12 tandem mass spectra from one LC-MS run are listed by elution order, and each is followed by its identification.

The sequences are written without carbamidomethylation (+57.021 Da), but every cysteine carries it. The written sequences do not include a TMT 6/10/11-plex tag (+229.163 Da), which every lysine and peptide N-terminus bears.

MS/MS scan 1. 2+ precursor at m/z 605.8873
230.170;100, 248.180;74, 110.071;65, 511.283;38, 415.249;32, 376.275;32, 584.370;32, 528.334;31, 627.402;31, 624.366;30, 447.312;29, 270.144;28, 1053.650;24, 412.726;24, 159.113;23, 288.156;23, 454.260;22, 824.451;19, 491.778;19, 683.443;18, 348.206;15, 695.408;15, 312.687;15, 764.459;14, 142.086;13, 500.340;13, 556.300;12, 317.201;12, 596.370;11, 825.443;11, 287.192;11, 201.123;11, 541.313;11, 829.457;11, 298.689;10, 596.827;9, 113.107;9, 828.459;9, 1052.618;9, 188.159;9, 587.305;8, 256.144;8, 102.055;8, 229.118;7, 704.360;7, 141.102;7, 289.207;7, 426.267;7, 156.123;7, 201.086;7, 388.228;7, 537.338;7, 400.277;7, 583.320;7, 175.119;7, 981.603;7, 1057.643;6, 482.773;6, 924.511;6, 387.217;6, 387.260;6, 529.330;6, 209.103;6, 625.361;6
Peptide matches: {"GQIVHAK": "99%"}
Precursor error: +0.1 ppm
From protein: Complement C3 (LOC528040, E1B805)
Order not fixed by the main ion series: none
What each peak is: 110.071 (immonium H) | 230.170 (intact tag) | 287.192 (b1) | 376.275 (y1) | 415.249 (b2) | 447.312 (y2) | 500.340 (a3) | 528.334 (b3) | 584.370 (y3) | 627.402 (b4) | 683.443 (y4) | 764.459 (b5)

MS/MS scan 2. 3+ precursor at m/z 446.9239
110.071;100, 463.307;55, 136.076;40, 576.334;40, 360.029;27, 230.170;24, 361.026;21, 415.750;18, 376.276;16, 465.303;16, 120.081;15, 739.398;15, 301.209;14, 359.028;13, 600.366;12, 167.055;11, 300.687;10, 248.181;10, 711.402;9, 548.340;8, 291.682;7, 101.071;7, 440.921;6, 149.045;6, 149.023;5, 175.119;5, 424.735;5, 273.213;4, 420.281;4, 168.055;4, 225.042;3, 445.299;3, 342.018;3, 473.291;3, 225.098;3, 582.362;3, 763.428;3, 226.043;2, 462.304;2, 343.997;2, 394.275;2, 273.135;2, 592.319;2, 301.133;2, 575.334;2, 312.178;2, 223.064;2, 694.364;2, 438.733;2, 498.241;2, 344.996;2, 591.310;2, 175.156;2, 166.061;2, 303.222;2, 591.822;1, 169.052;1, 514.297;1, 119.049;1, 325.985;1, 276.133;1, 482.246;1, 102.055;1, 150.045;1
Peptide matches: {"AFQYHSK": "98%"}
Precursor error: +0.1 ppm
From protein: Plasminogen (PLG, P06868)
Order not fixed by the main ion series: F2-Q3
What each peak is: 101.071 (immonium Q) | 110.071 (immonium H) | 120.081 (immonium F) | 136.076 (immonium Y) | 225.098 (int HS) | 230.170 (intact tag) | 273.213 (a1) | 276.133 (int FQ) | 291.682 (y3-H2O++) | 300.687 (y3++) | 301.209 (b1) | 376.276 (y1) | 420.281 (a2) | 438.733 (b5++) | 440.921 (parent-H2O+++) | 445.299 (y2-H2O) | 463.307 (y2) | 482.246 (b6++) | 548.340 (a3) | 576.334 (b3) | 600.366 (y3) | 711.402 (a4) | 739.398 (b4) | 763.428 (y4)

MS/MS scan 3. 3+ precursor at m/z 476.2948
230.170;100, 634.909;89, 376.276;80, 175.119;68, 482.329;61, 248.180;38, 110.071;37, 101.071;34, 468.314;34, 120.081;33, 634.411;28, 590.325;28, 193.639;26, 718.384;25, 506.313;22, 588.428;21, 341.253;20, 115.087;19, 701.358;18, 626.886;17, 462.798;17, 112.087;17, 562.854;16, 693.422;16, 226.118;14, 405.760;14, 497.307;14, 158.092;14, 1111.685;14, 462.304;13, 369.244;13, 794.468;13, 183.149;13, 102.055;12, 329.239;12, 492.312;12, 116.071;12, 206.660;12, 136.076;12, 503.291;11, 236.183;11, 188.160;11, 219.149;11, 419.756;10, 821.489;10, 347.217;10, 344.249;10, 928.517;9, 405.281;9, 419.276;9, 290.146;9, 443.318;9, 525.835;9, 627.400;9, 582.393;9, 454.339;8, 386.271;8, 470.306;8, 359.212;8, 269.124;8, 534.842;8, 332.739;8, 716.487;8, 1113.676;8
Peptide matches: {"RIPIQSSLQR": "99%"}
Precursor error: +0.5 ppm
From protein: Complement C3 (LOC528040, E1B805)
Order not fixed by the main ion series: P3-I4
What each peak is: 101.071 (immonium Q) | 112.087 (immonium R-NH3) | 158.092 (y1-NH3) | 175.119 (y1) | 193.639 (b1++) | 230.170 (intact tag) | 386.271 (b1) | 419.276 (b5++) | 462.798 (b6++) | 482.329 (b2-NH3) | 497.307 (b7-H2O++) | 503.291 (y4) | 506.313 (b7++) | 562.854 (b8++) | 590.325 (y5) | 626.886 (b9++) | 701.358 (y6-NH3) | 718.384 (y6) | 928.517 (y8)

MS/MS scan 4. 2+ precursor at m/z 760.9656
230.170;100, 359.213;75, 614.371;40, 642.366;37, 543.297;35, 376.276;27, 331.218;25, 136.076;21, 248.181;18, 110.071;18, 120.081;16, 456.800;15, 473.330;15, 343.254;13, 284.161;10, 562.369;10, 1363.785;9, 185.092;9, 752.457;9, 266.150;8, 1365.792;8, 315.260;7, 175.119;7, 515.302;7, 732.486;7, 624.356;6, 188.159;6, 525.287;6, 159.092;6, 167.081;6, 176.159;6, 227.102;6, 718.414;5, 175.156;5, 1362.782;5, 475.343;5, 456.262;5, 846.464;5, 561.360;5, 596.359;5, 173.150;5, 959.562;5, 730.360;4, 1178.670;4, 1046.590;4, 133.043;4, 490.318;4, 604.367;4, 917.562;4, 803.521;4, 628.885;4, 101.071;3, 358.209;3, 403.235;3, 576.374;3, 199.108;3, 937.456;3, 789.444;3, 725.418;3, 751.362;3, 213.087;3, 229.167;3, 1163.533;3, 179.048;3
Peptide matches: {"LNFNAGLSVK": "99%"}
Precursor error: +2.5 ppm
From protein: Complement component C9 (C9, Q3MHN2)
Order not fixed by the main ion series: N2-F3
What each peak is: 120.081 (immonium F) | 230.170 (intact tag) | 315.260 (a1) | 343.254 (b1) | 376.276 (y1) | 475.343 (y2) | 562.369 (y3) | 576.374 (a3) | 604.367 (b3) | 718.414 (b4) | 732.486 (y5) | 752.457 (parent-NH3++) | 789.444 (b5) | 803.521 (y6) | 846.464 (b6) | 917.562 (y7) | 959.562 (b7) | 1046.590 (b8) | 1178.670 (y9)

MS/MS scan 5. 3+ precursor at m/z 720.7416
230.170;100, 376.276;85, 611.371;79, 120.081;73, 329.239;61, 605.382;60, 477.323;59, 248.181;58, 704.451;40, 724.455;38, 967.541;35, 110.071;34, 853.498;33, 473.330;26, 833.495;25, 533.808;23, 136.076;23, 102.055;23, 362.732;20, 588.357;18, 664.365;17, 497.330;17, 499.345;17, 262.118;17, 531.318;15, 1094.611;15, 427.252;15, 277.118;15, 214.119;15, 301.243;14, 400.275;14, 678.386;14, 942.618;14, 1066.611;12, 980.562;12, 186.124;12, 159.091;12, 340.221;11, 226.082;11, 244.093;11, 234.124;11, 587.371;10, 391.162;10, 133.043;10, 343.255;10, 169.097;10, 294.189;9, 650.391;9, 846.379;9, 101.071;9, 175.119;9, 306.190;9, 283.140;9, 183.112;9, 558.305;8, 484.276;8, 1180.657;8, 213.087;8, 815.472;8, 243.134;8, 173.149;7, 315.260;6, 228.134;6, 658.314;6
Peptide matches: {"VPANLENVNFEVQTK": "99%"}
Precursor error: +1.7 ppm
From protein: Complement component C6 (C6, Q29RU4)
Order not fixed by the main ion series: P2-A3
What each peak is: 101.071 (immonium Q) | 102.055 (immonium E) | 120.081 (immonium F) | 169.097 (int PA) | 186.124 (int NV-CO) | 214.119 (int NV) | 226.082 (int EN-H2O) | 228.134 (int NL) | 230.170 (intact tag) | 234.124 (int NF-CO) | 243.134 (int LE) | 244.093 (int EN) | 262.118 (int NF) | 277.118 (int FE) | 283.140 (int PAN) | 294.189 (y3-H2O++) | 301.243 (a1) | 329.239 (b1) | 376.276 (y1) | 391.162 (int NFE) | 477.323 (y2) | 497.330 (b3) | 587.371 (y3-H2O) | 588.357 (y3-NH3) | 605.382 (y3) | 611.371 (b4) | 704.451 (y4) | 724.455 (b5) | 833.495 (y5) | 853.498 (b6) | 967.541 (b7) | 980.562 (y6) | 1066.611 (b8) | 1094.611 (y7) | 1180.657 (b9)

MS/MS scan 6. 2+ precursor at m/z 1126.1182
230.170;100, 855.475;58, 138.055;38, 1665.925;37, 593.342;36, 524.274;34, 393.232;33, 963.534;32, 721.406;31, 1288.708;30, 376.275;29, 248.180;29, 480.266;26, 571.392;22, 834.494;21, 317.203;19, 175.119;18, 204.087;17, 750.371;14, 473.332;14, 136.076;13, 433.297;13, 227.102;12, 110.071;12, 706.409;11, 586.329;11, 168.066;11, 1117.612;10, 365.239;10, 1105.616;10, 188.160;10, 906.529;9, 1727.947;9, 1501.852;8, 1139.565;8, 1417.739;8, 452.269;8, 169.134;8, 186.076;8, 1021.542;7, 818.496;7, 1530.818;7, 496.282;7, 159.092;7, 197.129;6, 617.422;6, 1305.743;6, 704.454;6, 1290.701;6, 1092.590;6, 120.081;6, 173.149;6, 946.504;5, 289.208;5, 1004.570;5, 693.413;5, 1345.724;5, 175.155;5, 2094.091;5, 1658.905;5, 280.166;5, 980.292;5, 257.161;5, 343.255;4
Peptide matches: {"SYIQLEPVADTVICGK": "90%"}
Precursor error: -5.2 ppm
From protein: Pregnancy zone protein (LOC506828, F1MJK3)
Order not fixed by the main ion series: P7-V8, T11-V12
What each peak is: 136.076 (immonium Y) | 230.170 (intact tag) | 289.208 (a1) | 317.203 (b1) | 376.275 (y1) | 433.297 (y2) | 452.269 (a2) | 480.266 (b2) | 593.342 (b3) | 693.413 (a4) | 706.409 (y4) | 721.406 (b4) | 834.494 (b5) | 906.529 (y6) | 946.504 (b6-NH3) | 963.534 (b6) | 1021.542 (y7) | 1092.590 (y8) | 1117.612 (parent-NH3++) | 1288.708 (y10) | 1345.724 (b10) | 1417.739 (y11) | 1530.818 (y12) | 1658.905 (b13)

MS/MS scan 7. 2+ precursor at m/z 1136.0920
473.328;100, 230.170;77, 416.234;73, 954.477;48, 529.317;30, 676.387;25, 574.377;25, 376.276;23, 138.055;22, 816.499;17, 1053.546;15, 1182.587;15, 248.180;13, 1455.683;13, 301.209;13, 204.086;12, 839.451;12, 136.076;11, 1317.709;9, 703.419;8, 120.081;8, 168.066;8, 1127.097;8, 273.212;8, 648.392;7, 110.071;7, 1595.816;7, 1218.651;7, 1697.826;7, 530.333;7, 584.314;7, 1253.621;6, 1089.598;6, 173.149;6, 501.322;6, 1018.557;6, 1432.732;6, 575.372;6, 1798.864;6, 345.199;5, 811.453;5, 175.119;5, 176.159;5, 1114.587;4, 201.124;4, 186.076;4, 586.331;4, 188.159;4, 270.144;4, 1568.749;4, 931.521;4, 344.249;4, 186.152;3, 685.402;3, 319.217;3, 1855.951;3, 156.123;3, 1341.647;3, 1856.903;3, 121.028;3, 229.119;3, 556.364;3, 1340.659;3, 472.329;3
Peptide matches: {"ADLFYDVEASDLETPK": "99%"}
Precursor error: -1.3 ppm
Order not fixed by the main ion series: none
What each peak is: 120.081 (immonium F) | 136.076 (immonium Y) | 201.124 (int DL-CO) | 229.119 (int DL) | 230.170 (intact tag) | 273.212 (a1) | 301.209 (b1) | 376.276 (y1) | 416.234 (b2) | 473.328 (y2) | 501.322 (a3) | 529.317 (b3) | 556.364 (y3-H2O) | 574.377 (y3) | 648.392 (a4) | 676.387 (b4) | 685.402 (y4-H2O) | 703.419 (y4) | 811.453 (a5) | 816.499 (y5) | 839.451 (b5) | 931.521 (y6) | 954.477 (b6) | 1018.557 (y7) | 1053.546 (b7) | 1089.598 (y8) | 1127.097 (parent-H2O++) | 1182.587 (b8) | 1218.651 (y9) | 1253.621 (b9) | 1317.709 (y10) | 1340.659 (b10) | 1432.732 (y11) | 1455.683 (b11) | 1697.826 (b13) | 1798.864 (b14) | 1855.951 (y14)

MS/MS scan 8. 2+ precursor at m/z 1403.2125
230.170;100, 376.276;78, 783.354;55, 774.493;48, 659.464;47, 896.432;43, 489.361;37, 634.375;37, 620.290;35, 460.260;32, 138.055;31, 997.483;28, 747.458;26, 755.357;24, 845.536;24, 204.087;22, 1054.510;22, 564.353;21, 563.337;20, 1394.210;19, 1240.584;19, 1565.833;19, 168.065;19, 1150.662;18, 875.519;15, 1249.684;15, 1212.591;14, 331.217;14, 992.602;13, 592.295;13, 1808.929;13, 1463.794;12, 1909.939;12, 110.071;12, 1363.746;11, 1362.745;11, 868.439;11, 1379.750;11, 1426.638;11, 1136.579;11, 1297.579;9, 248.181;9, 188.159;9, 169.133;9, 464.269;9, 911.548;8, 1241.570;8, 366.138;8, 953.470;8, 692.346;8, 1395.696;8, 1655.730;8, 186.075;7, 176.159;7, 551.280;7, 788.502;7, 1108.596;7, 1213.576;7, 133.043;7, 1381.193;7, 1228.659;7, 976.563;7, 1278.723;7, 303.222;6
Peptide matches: {"TECYITGWGETQGTFGEGLLK": "99%"}
Precursor error: +0.3 ppm
From protein: Plasminogen (PLG, P06868)
Order not fixed by the main ion series: G9-E10, G13-T14, G18-L19
What each peak is: 133.043 (immonium C(cam)) | 230.170 (intact tag) | 303.222 (a1) | 331.217 (b1) | 376.276 (y1) | 460.260 (b2) | 489.361 (y2) | 592.295 (a3) | 620.290 (b3) | 659.464 (y4) | 755.357 (a4) | 783.354 (b4) | 788.502 (y5) | 845.536 (y6) | 868.439 (a5) | 896.432 (b5) | 992.602 (y7) | 997.483 (b6) | 1054.510 (b7) | 1150.662 (y9) | 1212.591 (a8) | 1240.584 (b8) | 1278.723 (y10) | 1362.745 (y11-NH3) | 1363.746 (y11-NH3 isotope) | 1379.750 (y11) | 1394.210 (parent-H2O++) | 1426.638 (b10) | 1565.833 (y13) | 1655.730 (b12) | 1808.929 (y15)

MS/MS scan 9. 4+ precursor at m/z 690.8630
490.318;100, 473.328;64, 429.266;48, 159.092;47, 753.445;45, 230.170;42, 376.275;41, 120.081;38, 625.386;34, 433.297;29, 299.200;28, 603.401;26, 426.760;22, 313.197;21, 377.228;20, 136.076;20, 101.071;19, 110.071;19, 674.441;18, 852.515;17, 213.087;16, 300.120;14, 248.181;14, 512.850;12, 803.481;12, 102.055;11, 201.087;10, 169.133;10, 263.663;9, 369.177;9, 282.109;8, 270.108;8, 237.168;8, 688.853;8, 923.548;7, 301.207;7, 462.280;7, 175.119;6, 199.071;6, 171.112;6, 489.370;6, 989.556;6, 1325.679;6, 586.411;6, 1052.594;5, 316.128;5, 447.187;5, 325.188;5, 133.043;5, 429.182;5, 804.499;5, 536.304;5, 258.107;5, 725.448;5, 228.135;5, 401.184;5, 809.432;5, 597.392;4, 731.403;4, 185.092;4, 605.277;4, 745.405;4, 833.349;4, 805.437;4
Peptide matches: {"AQPVQVAEGSEPDSFWEALGGK": "99%"}
Precursor error: +2.1 ppm
From protein: Gelsolin (GSN, Q3SX14)
Order not fixed by the main ion series: P3-V4, G9-E11, P12-F15
What each peak is: 101.071 (immonium Q) | 102.055 (immonium E) | 120.081 (immonium F) | 159.092 (immonium W) | 171.112 (int VA) | 185.092 (int PD-CO) | 201.087 (int AE) | 213.087 (int PD) | 228.135 (int VQ) | 230.170 (intact tag) | 258.107 (int AEG) | 282.109 (int PDS-H2O) | 300.120 (int PDS) | 301.207 (b1) | 316.128 (int WE) | 325.188 (int QPV) | 376.275 (y1) | 429.266 (b2) | 433.297 (y2) | 447.187 (int PDSF) | 490.318 (y3) | 597.392 (a4) | 603.401 (y4) | 625.386 (b4) | 674.441 (y5) | 725.448 (a5) | 753.445 (b5) | 803.481 (y6) | 852.515 (b6) | 923.548 (b7) | 989.556 (y7) | 1052.594 (b8) | 1325.679 (b11)

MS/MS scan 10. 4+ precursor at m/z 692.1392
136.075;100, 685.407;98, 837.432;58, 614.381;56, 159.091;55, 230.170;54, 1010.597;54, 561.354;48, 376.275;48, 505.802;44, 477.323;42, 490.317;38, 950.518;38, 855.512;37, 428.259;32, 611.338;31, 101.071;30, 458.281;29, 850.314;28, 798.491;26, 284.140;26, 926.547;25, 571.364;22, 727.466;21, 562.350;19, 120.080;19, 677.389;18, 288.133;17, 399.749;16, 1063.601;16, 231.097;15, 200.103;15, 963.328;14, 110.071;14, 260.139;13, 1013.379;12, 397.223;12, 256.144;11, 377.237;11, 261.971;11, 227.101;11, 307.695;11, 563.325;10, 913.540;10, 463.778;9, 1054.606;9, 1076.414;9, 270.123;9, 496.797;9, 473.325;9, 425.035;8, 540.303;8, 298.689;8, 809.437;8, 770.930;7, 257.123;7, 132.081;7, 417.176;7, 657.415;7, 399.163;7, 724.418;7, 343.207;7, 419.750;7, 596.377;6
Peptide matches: {"LDLNLGAQATWTELPWLHTK": "99%"}
Precursor error: -1.5 ppm
From protein: Hemopexin (HPX, Q3SZV7)
Order not fixed by the main ion series: L1-D2, A9-W11, T12-E13
What each peak is: 101.071 (immonium Q) | 110.071 (immonium H) | 159.091 (immonium W) | 200.103 (int AQ) | 230.170 (intact tag) | 231.097 (int TE) | 256.144 (int PW-CO) | 257.123 (int GAQ) | 260.139 (int TW-CO) | 270.123 (int TW-H2O) | 284.140 (int PW) | 288.133 (int TW) | 298.689 (y3-H2O++) | 307.695 (y3++) | 376.275 (y1) | 397.223 (int LPW) | 399.163 (int WTE-H2O) | 417.176 (int WTE) | 458.281 (b2) | 477.323 (y2) | 496.797 (y6-H2O++) | 505.802 (y6++) | 562.350 (y7++) | 571.364 (b3) | 596.377 (y3-H2O) | 614.381 (y3) | 657.415 (a4) | 677.389 (y9++) | 685.407 (b4) | 727.466 (y4) | 798.491 (b5) | 855.512 (b6) | 913.540 (y5) | 926.547 (b7) | 1010.597 (y6) | 1054.606 (b8)

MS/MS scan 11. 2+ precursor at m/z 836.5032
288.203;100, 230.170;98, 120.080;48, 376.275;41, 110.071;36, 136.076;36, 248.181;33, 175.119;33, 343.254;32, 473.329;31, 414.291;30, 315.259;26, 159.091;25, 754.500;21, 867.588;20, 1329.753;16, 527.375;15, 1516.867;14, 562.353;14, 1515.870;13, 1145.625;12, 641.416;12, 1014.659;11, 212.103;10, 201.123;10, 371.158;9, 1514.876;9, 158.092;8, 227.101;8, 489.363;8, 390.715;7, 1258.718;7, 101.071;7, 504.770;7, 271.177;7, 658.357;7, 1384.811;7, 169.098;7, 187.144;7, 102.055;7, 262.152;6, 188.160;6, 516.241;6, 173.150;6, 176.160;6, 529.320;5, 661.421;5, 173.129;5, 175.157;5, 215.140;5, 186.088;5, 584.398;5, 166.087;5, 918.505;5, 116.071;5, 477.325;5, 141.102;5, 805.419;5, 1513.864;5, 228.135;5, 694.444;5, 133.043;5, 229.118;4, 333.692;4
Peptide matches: {"IALGGLLFPASDLR": "99%"}
Precursor error: -0.2 ppm
From protein: Sex hormone-binding globulin (SHBG, F6PWN7)
Order not fixed by the main ion series: P9-D12
What each peak is: 120.080 (immonium F) | 141.102 (int PA-CO) | 158.092 (y1-NH3) | 169.098 (int PA) | 175.119 (y1) | 201.123 (int DL-CO) | 228.135 (int LGG) | 229.118 (int DL) | 230.170 (intact tag) | 271.177 (y2-NH3) | 288.203 (y2) | 315.259 (a1) | 343.254 (b1) | 371.158 (int PASD) | 414.291 (b2) | 527.375 (b3) | 584.398 (b4) | 641.416 (b5) | 658.357 (y6) | 754.500 (b6) | 805.419 (y7) | 867.588 (b7) | 918.505 (y8) | 1014.659 (b8) | 1145.625 (y11) | 1258.718 (y12) | 1329.753 (y13) | 1384.811 (b12)

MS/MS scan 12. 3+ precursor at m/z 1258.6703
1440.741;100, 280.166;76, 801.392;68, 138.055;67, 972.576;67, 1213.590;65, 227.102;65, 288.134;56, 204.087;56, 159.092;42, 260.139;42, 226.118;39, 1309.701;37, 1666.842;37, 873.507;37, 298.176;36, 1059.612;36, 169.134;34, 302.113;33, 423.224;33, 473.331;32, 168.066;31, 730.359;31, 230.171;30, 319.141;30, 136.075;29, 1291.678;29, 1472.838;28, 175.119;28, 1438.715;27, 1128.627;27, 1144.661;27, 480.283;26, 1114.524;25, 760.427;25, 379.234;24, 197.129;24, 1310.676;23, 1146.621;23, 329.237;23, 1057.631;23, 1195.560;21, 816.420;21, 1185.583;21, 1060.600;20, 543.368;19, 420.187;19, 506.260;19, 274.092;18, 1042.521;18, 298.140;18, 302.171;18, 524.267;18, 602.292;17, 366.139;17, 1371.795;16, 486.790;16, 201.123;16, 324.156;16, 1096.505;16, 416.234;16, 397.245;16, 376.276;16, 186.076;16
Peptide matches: {"ADGEQAPESVPQPAGPEALEVTLNSPFLLAVLER": "90%"}
Precursor error: +4.4 ppm
Order not fixed by the main ion series: A1-D2, G3-E4, P7-S9, P11-Q12, P13-V21, L23-N24, P26-E33
What each peak is: 175.119 (y1) | 226.118 (int PAG) | 230.171 (intact tag) | 298.140 (int APE) | 416.234 (b2) | 602.292 (b4) | 730.359 (b5) | 801.392 (b6) | 1057.631 (y9) | 1096.505 (b9-H2O) | 1114.524 (b9) | 1144.661 (y10) | 1195.560 (b10-H2O) | 1213.590 (b10) | 1371.795 (y12) | 1438.715 (b12) | 1472.838 (y13)

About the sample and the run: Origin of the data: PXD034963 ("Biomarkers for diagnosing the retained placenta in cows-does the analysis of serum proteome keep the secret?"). Taxon: Bos taurus. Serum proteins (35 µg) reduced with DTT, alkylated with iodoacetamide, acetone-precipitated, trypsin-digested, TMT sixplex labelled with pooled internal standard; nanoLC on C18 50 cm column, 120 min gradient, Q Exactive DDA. Recorded for this sample: material: serum; time: 12-24 h after calving; mixed groups: retained placenta and physiologic puerperium samples plus pooled internal standard. The peptides come from proteins digested with trypsin. Instrument | Q Exactive.